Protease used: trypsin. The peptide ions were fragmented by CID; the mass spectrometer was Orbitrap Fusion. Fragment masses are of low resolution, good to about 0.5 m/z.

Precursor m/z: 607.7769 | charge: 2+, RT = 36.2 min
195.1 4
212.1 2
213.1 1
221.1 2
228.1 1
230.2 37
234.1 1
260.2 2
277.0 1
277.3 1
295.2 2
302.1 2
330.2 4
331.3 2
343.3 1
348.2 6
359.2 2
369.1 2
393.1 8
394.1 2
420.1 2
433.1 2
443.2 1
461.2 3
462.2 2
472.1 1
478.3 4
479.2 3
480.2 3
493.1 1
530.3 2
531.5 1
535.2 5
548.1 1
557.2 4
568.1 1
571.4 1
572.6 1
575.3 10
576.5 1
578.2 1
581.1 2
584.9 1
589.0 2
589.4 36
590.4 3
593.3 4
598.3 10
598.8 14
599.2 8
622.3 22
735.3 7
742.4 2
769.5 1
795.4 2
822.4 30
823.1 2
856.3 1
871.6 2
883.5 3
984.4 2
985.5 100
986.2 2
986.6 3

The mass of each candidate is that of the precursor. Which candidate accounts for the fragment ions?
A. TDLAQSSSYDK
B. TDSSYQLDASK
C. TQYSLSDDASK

C, sequence TQYSLSDDASK.

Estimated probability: 99%
Labelled peaks: y9+ = 985.5; b2+ = 230.2; y8+ = 822.4; y6+ = 622.3; p-H2O++ = 598.8; b5-H2O+ = 575.3; b3+ = 393.1; y7+ = 735.3; y5+ = 535.2; y10++ = 557.2; b5+ = 593.3; b4+ = 480.2; b3+ isotope = 394.1; b7+ = 795.4; y4+ = 420.1